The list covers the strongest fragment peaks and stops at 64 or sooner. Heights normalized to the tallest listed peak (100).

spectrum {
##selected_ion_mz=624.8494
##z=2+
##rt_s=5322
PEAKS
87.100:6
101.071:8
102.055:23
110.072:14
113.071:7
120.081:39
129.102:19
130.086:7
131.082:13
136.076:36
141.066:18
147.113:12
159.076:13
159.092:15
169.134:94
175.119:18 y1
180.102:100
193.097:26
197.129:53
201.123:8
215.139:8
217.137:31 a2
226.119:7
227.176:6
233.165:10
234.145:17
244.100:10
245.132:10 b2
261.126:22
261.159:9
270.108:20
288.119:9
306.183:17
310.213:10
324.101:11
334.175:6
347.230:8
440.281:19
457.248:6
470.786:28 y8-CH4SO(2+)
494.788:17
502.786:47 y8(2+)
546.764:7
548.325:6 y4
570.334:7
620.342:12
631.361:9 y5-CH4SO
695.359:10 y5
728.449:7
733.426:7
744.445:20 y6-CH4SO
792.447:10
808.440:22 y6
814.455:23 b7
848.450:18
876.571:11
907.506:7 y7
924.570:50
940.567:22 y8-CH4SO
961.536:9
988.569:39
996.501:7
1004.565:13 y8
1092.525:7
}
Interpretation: LMPVIM(ox)IIM(ox)R
Estimated probability: 80%
Lower-ranked matches: LM(ox)PVIMIIM(ox)R (prob. 15%)
Localization is not certain.
Species: Homo sapiens | Measured neutral mass: 1247.684 Da
Another precursor seems to contribute: GTELDLSWISK (2+, m/z 624.83): y1 147.11, b2 159.08, y2 234.15, b3 288.12, y3 347.23, y5 620.34, y6 733.43, y7 848.45, y8 961.54

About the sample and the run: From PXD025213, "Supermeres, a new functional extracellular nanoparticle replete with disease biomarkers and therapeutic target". Species sampled: Homo sapiens. The protein sample was treated with trypsin for digestion. Run on Q Exactive Plus, fragmented with HCD.